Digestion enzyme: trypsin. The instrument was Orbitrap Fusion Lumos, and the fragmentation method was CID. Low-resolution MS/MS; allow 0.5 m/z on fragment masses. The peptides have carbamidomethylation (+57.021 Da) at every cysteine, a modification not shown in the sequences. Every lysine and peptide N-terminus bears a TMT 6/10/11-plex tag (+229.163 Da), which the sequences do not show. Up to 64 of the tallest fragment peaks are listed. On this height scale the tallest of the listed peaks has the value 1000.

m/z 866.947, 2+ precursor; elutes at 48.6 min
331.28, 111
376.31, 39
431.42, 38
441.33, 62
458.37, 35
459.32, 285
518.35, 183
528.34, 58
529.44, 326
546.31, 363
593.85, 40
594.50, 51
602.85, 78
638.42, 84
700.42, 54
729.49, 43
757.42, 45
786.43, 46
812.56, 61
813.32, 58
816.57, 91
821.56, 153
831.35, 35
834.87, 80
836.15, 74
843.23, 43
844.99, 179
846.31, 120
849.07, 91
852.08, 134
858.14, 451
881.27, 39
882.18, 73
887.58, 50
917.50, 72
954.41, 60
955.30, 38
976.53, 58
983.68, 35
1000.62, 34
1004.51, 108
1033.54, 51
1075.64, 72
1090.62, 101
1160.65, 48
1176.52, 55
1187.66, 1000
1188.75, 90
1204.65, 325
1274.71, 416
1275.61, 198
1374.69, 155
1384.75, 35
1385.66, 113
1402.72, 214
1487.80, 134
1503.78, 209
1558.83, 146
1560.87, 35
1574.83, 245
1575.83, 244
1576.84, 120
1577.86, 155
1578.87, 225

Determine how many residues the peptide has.
15 residues long.

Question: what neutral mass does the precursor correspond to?
With 1.00728 as the proton mass, (m/z − 1.00728) × 2 = 1731.879 Da.

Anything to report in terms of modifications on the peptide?
No modifications to list.

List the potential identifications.
1. TQSPGGCSAEAVLAR (99%)

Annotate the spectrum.
y(4) = 458.37, y(5) = 529.44, y(8) = 816.57, y(10) = 1033.54, y(11) = 1090.62, y(12) = 1187.66, y(12)++ = 594.50, y(13) = 1274.71, y(14) = 1402.72, b(1) = 331.28, b(2) = 459.32, b(3) = 546.31, b(5) = 700.42, b(6) = 757.42, b(7) = 917.50, b(8) = 1004.51, b(9) = 1075.64, b(10) = 1204.65, b(12) = 1374.69, b(13) = 1487.80, b(14) = 1558.83, y(14)-H2O = 1384.75, y(14)-NH3 = 1385.66, b(3)-H2O = 528.34, a(2) = 431.42, a(3) = 518.35, a(10) = 1176.52, p-H2O++ = 858.14, y(12) 13C = 1188.75

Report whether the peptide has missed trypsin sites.
There are none.

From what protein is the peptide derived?
Protein HEXIM2 (HEXIM2, Q96MH2), residues 74 to 88.

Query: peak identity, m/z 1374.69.
What appears at m/z 1374.69 is b(12), namely the first 12 residues (TQSPGGCSAEAV), charge 1+.